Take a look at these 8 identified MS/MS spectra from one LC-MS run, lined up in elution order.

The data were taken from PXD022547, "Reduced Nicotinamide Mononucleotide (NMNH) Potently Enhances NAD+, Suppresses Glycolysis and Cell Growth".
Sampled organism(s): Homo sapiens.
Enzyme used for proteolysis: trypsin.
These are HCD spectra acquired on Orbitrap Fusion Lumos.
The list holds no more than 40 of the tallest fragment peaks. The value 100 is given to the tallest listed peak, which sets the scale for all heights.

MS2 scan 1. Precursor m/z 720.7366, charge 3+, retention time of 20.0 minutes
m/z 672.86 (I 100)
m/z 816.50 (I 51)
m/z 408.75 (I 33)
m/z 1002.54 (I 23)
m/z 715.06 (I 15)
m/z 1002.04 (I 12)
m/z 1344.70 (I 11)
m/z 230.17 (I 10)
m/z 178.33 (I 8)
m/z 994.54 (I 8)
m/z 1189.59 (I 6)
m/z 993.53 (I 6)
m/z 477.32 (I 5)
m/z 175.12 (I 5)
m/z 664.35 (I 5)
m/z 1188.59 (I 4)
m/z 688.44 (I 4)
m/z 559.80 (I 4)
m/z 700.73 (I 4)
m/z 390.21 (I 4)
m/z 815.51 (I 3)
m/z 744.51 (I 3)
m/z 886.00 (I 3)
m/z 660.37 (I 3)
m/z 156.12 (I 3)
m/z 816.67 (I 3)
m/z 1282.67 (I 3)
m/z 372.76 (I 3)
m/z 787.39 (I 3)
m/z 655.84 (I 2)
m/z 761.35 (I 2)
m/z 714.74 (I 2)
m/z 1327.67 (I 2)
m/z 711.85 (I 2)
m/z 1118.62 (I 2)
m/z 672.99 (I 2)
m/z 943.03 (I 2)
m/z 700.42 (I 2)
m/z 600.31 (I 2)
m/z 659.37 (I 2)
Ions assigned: y1 at 175.12 | y3 at 390.21 | y6 at 761.35 | y7 at 1118.62 | y7^2+ at 559.80 | y9 at 1344.70 | y9^2+ at 672.86 | y11^2+ at 787.39 | b3 at 816.50 | b3^2+ at 408.75 | b6^2+ at 700.42 | b9^2+ at 886.00 | b10^2+ at 943.03 | y9-NH3 at 1327.67 | y9-NH3^2+ at 664.35 | parent-H2O^3+ at 714.74 | parent-NH3^3+ at 715.06 | tag ion at 230.17
Leading candidate: (+229.16)-K(+229.16)NDPEK(+229.16)QNENTR
P(correct): 0.99
Chemical formula: C82[13C]12H157N24[15N]3O30; Calculated mass: 2159.1903 Da; Species: Homo sapiens

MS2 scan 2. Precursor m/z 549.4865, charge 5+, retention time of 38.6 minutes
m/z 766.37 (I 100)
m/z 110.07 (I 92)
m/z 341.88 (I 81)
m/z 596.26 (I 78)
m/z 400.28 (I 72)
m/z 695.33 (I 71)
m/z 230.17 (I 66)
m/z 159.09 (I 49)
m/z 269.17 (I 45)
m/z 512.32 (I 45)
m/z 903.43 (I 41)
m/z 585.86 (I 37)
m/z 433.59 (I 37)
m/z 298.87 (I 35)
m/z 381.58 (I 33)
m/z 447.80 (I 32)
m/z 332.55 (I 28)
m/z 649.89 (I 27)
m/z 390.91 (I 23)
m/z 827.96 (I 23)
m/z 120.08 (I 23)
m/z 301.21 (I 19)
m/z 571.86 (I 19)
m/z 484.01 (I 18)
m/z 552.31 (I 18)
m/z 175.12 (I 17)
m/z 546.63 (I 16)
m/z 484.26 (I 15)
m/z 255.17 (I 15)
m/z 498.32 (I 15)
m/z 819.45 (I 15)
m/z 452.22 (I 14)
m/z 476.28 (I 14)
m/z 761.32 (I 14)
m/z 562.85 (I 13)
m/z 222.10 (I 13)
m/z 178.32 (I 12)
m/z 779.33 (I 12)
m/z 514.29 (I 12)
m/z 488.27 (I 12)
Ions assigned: y1 at 175.12 | y5 at 596.26 | y6 at 695.33 | y7 at 766.37 | y8 at 903.43 | y8^2+ at 452.22 | b1 at 301.21 | b2 at 400.28 | b3^2+ at 269.17 | b4^2+ at 447.80 | b4^3+ at 298.87 | b5^2+ at 512.32 | b5^3+ at 341.88 | b6^2+ at 585.86 | b6^3+ at 390.91 | b7^2+ at 649.89 | b7^3+ at 433.59 | b8^3+ at 476.28 | b9^3+ at 514.29 | b10^2+ at 827.96 | b10^3+ at 552.31 | b10-NH3^2+ at 819.45 | immonium H at 110.07 | immonium F at 120.08 | immonium W at 159.09 | tag ion at 230.17
Leading candidate: (+229.16)-AVHK(+229.16)EFQQNNWHAVGC(+57.02)GFR
P(correct): 0.99
Chemical formula: C117[13C]8H185N35[15N]2O31S; Calculated mass: 2742.3967 Da; Species: Homo sapiens

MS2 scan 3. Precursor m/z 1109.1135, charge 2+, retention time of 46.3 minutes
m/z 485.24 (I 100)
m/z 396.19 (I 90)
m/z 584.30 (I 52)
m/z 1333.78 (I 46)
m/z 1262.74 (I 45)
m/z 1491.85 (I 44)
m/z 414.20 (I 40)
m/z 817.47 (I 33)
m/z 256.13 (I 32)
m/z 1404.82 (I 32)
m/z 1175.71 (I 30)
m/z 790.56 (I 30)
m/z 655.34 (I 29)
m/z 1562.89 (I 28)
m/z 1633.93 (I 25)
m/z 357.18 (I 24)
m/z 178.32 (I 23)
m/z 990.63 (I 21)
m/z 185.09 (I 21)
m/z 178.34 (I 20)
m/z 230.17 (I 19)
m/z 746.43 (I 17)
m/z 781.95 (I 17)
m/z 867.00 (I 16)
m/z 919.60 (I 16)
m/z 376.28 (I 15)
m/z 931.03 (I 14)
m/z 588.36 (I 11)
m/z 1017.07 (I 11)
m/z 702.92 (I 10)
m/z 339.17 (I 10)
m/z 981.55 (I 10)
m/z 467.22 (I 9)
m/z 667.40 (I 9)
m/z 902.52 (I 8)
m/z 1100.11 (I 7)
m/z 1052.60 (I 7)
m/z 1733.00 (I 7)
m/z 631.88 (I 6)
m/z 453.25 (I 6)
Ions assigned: y1 at 376.28 | y3 at 790.56 | y4 at 919.60 | y5 at 990.63 | y7 at 1175.71 | y8 at 1262.74 | y9 at 1333.78 | y10 at 1404.82 | y11 at 1491.85 | y11^2+ at 746.43 | y12 at 1562.89 | y12^2+ at 781.95 | y13 at 1633.93 | y13^2+ at 817.47 | y14 at 1733.00 | y14^2+ at 867.00 | y15^2+ at 902.52 | y16^2+ at 931.03 | y17^2+ at 981.55 | y18^2+ at 1017.07 | y19^2+ at 1052.60 | b2 at 185.09 | b3 at 256.13 | b4 at 357.18 | b5 at 414.20 | b6 at 485.24 | b7 at 584.30 | b8 at 655.34 | b4-H2O at 339.17 | b5-H2O at 396.19 | parent-H2O^2+ at 1100.11 | tag ion at 230.17
Leading candidate: (+42.01)-AAATGAVAASAASGQAEGK(+229.16)K(+229.16)
P(correct): 0.99
Chemical formula: C88[13C]8H163N25[15N]2O32; Calculated mass: 2216.2167 Da; Species: Homo sapiens

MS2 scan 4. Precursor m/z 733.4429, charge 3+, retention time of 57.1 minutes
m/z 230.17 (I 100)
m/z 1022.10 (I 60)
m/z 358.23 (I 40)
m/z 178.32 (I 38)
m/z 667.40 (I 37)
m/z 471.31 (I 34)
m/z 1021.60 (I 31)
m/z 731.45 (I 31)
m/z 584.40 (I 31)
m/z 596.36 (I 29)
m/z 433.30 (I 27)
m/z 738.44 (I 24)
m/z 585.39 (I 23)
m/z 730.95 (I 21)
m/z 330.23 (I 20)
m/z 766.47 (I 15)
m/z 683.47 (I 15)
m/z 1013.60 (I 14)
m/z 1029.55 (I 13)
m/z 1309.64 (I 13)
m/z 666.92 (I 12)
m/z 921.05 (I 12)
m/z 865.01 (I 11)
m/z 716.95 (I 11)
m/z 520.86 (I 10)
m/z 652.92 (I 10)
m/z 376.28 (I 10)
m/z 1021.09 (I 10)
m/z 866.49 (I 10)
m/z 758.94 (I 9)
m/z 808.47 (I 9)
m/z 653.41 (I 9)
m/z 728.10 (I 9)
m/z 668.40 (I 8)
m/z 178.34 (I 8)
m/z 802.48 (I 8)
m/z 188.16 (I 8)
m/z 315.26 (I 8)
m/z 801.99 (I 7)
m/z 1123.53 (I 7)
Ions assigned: y1 at 376.28 | y2 at 433.30 | y3 at 596.36 | y4 at 667.40 | y5 at 738.44 | y6 at 866.49 | y7 at 1029.55 | y12^2+ at 921.05 | b1 at 358.23 | b2 at 471.31 | b3 at 584.40 | b4 at 683.47 | b5^2+ at 520.86 | b6^2+ at 585.39 | b7^2+ at 666.92 | b8^2+ at 730.95 | b9^2+ at 766.47 | b10^2+ at 801.99 | a1 at 330.23 | tag ion at 230.17 | b8^2+ iso1 at 731.45 | b10^2+ iso1 at 802.48
Leading candidate: (+229.16)-QLIVK(+229.16)EYQAAYGK(+229.16)
P(correct): 0.99
Chemical formula: C94[13C]12H171N20[15N]3O26; Calculated mass: 2197.3079 Da; Species: Homo sapiens

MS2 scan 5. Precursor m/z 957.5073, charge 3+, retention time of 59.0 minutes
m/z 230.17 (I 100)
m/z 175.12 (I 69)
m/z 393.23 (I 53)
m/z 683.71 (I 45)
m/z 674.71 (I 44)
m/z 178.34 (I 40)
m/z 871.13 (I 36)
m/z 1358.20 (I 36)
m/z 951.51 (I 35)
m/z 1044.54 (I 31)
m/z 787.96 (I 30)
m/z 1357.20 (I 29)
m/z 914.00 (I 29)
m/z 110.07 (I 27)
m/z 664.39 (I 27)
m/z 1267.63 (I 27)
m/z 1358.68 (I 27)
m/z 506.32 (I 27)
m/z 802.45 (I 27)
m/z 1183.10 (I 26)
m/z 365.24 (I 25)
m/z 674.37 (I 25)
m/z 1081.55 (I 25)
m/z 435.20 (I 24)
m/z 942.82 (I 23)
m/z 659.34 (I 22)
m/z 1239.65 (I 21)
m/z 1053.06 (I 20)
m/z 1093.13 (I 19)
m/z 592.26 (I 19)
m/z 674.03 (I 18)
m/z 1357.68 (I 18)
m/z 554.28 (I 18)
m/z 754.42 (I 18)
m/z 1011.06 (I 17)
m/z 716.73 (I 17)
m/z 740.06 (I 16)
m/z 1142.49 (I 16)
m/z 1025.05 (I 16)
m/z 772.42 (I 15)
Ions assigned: y1 at 175.12 | y4 at 554.28 | y8 at 1081.55 | y9 at 1267.63 | y12^2+ at 914.00 | y18^2+ at 1183.10 | y19^2+ at 1239.65 | b1 at 393.23 | b2 at 506.32 | b4 at 664.39 | b8 at 1044.54 | b11^2+ at 802.45 | b14^2+ at 1053.06 | a1 at 365.24 | parent-H2O^3+ at 951.51 | immonium H at 110.07 | tag ion at 230.17
Leading candidate: (+229.16)-YIGTGHADTTK(+229.16)WEWLVNQHR
P(correct): 0.90
Chemical formula: C125[13C]8H198N34[15N]2O35; Calculated mass: 2869.5029 Da; Species: Homo sapiens

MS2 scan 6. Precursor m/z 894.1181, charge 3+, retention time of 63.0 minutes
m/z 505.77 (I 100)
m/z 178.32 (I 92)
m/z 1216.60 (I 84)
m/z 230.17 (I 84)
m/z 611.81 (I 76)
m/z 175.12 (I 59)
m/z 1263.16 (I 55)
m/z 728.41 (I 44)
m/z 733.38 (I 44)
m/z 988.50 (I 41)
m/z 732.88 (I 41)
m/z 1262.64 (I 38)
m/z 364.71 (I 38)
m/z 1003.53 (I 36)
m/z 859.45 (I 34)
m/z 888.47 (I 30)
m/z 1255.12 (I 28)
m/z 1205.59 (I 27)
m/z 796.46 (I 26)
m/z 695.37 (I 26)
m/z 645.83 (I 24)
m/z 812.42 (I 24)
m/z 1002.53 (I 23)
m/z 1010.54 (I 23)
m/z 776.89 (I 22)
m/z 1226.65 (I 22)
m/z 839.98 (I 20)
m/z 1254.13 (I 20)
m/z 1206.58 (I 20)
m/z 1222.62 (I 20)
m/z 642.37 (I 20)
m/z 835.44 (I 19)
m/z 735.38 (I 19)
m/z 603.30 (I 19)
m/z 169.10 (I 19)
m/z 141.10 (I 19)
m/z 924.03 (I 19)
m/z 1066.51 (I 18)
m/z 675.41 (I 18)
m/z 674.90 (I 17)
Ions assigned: y1 at 175.12 | y9 at 1010.54 | y9^2+ at 505.77 | y11 at 1222.62 | y11^2+ at 611.81 | y13^2+ at 732.88 | b4 at 728.41 | b4^2+ at 364.71 | b5 at 859.45 | b6 at 988.50 | b8 at 1216.60 | y6-NH3 at 642.37 | y11-NH3 at 1205.59 | y11-NH3^2+ at 603.30 | tag ion at 230.17 | y13^2+ iso1 at 733.38
Leading candidate: (+42.01)-AQEK(+229.16)MELDLEPDTSYGGTLRR
P(correct): 0.90
Chemical formula: C111[13C]4H187N30[15N]O40S; Calculated mass: 2679.3377 Da; Species: Homo sapiens

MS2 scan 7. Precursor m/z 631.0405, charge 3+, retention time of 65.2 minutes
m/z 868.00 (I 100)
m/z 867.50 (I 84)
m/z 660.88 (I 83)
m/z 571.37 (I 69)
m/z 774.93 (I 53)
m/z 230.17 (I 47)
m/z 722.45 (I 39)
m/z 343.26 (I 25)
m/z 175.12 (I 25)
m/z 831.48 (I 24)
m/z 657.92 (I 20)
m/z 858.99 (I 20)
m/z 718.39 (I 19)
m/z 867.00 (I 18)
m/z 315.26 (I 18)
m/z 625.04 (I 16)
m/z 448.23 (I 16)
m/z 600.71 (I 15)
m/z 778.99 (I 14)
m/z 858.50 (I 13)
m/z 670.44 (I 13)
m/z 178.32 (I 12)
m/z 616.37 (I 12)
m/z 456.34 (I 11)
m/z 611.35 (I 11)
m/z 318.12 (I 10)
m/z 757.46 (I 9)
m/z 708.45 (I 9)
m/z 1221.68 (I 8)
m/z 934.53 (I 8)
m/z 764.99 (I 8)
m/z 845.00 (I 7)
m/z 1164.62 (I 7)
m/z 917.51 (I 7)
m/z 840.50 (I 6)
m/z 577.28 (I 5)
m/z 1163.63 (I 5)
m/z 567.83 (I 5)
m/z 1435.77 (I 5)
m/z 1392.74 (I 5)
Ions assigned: y1 at 175.12 | y3 at 448.23 | y4 at 577.28 | y5 at 934.53 | y7^2+ at 567.83 | y8 at 1221.68 | y8^2+ at 611.35 | y9^2+ at 660.88 | y10 at 1435.77 | y10^2+ at 718.39 | y11^2+ at 774.93 | b1 at 343.26 | b2 at 456.34 | b3 at 571.37 | b4 at 670.44 | b5 at 757.46 | b8^2+ at 657.92 | b9^2+ at 722.45 | b10^2+ at 778.99 | y2-NH3 at 318.12 | y5-NH3 at 917.51 | b6-H2O at 840.50 | a1 at 315.26 | parent-H2O^3+ at 625.04 | tag ion at 230.17
Leading candidate: (+229.16)-IIDVSTVK(+229.16)ELC(+57.02)R
P(correct): 0.99
Chemical formula: C77[13C]8H149N19[15N]2O24S; Calculated mass: 1890.1014 Da; Species: Homo sapiens

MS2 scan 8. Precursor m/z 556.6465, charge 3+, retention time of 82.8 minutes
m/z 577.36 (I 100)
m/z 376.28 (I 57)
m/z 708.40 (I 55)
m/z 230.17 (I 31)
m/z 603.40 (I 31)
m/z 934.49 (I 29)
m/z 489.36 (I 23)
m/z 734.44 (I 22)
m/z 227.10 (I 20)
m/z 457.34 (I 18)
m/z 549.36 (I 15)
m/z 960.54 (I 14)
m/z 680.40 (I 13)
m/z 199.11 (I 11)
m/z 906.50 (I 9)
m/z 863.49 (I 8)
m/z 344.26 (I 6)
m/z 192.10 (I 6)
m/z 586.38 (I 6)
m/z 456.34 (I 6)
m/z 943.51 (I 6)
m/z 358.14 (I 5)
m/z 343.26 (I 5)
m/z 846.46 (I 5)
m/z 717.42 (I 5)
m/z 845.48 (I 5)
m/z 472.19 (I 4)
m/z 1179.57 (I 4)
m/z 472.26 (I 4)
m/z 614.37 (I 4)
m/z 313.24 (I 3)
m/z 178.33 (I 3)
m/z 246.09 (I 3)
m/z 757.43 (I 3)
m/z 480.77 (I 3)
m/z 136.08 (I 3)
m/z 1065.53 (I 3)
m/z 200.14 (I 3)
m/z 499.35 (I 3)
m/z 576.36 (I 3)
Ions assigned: y1 at 376.28 | y2 at 489.36 | y5 at 863.49 | y6 at 960.54 | y6^2+ at 480.77 | b1 at 343.26 | b4 at 708.40 | b8 at 1179.57 | y3-H2O at 586.38 | y5-H2O at 845.48 | y5-NH3 at 846.46 | y6-NH3 at 943.51 | y6-NH3^2+ at 472.26 | a4 at 680.40 | PMQD internal at 472.19 | tag ion at 230.17
Leading candidate: (+229.16)-IFAM(+15.99)PMQDIK(+229.16)
P(correct): 0.98
Chemical formula: C70[13C]8H128N14[15N]2O19S2; Calculated mass: 1666.9192 Da; Species: Homo sapiens